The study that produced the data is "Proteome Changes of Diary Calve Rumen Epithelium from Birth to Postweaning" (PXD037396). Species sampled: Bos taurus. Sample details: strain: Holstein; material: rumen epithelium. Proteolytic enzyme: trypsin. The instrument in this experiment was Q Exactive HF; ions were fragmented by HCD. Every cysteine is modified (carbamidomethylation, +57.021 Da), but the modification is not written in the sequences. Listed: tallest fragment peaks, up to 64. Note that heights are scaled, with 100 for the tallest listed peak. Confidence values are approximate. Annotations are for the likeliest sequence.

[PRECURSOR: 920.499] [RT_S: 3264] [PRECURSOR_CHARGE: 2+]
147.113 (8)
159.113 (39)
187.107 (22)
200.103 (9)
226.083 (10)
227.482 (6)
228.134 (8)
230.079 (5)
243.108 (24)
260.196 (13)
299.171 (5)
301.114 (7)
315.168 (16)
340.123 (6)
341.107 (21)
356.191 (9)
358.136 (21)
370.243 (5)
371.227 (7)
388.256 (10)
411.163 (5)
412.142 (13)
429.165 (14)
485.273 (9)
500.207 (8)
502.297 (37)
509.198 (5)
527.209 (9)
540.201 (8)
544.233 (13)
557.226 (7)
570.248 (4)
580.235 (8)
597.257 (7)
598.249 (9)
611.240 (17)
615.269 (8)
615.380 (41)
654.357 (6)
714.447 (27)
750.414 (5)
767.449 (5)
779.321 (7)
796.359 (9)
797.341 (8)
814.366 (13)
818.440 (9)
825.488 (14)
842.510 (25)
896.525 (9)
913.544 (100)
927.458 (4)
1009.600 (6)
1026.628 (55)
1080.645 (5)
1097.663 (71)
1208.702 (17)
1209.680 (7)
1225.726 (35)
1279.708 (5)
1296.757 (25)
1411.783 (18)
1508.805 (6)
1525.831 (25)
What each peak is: 147.113 is y1, 159.113 is a2, 187.107 is b2, 200.103 is int AQ, 228.134 is int VQ, 243.108 is int QN, 260.196 is y2, 299.171 is int AQV, 301.114 is int NDA, 315.168 is b3, 356.191 is int LNQ, 358.136 is int QND, 370.243 is y3-H2O, 371.227 is y3-NH3, 388.256 is y3, 485.273 is y4-NH3, 502.297 is y4, 527.209 is b5-NH3, 544.233 is b5, 597.257 is b6-H2O, 598.249 is b6-NH3, 615.269 is b6, 615.380 is y5, 714.447 is y6, 796.359 is b8-H2O, 797.341 is b8-NH3, 814.366 is b8, 818.440 is y15-H2O++, 825.488 is y7-NH3, 842.510 is y7, 896.525 is y8-NH3, 913.544 is y8, 927.458 is b9, 1009.600 is y9-NH3, 1026.628 is y9, 1080.645 is y10-NH3, 1097.663 is y10, 1208.702 is y11-NH3, 1225.726 is y11, 1296.757 is y12, 1411.783 is y13, 1508.805 is y14-NH3, 1525.831 is y14
Call: SVQNDAQAIAQVLNQLK (0.99)
Calculated mass: 1838.9850 Da | Bond coverage: 15 of 16 | Protein: Desmoplakin (DSP, E1BKT9) | Species: Bos taurus | Observed mass: 1838.983 Da